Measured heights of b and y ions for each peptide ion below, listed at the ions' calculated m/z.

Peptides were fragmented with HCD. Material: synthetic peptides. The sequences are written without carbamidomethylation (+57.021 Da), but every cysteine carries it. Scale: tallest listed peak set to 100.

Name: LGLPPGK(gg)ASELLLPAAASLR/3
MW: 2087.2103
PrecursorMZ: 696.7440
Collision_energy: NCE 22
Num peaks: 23
171.113 1 b2
284.197 13 b3
343.203 38 y7++
381.250 4 b4
399.745 9 y8++
446.272 2 y4
517.309 3 y5
588.346 3 y6
589.332 9 b11++
645.874 32 b12++
685.399 100 y7
702.417 31 b13++
750.943 1 b14++
777.462 2 b7
798.483 13 y8
821.980 1 b16++
848.499 1 b8
854.491 4 y16++
903.018 26 y17++
911.567 5 y9
1177.658 3 b11
1290.742 5 b12
1403.826 9 b13

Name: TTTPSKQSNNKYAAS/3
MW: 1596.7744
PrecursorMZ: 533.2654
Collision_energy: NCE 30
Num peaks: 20
106.050 16 y1
177.087 8 y2
203.103 29 b2
248.124 1 y3
304.150 1 b3
411.187 2 y4
488.235 3 b5
539.282 3 y5
555.781 6 y10++
599.297 8 y11++
647.823 100 y12++
653.325 3 y6
698.347 61 y13++
711.355 3 b13++
746.873 1 b14++
748.871 4 y14++
767.368 2 y7
854.400 5 y8
982.459 3 y9
1197.586 1 y11

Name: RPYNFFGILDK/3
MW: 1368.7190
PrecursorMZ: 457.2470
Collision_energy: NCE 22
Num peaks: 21
147.113 4 y1
244.658 1 y4++
254.161 7 b2
262.140 8 y2
266.137 4 b4++
273.168 2 y5++
339.672 6 b5++
346.703 9 y6++
375.224 18 y3
413.206 2 b6++
417.224 6 b3
420.237 3 y7++
441.716 3 b7++
488.308 7 y4
531.267 54 b4
545.329 100 y5
678.336 65 b5
692.398 35 y6
825.404 2 b6
839.466 5 y7
882.426 6 b7

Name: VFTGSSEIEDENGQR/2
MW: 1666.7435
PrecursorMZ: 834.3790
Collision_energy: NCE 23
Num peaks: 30
175.119 7 y1
247.144 31 b2
303.178 2 y2
348.192 17 b3
360.199 11 y3
405.213 3 b4
474.242 18 y4
492.245 6 b5
579.277 3 b6
588.760 1 y10++
603.284 14 y5
632.276 2 y11++
660.787 6 y12++
708.320 14 b7
711.311 100 y13++
718.311 27 y6
784.845 22 y14++
821.404 14 b8
847.354 63 y7
950.447 8 b9
960.438 45 y8
1065.474 4 b10
1089.481 20 y9
1176.513 32 y10
1194.516 3 b11
1263.545 16 y11
1308.559 2 b12
1320.566 33 y12
1421.614 35 y13
1493.639 2 b14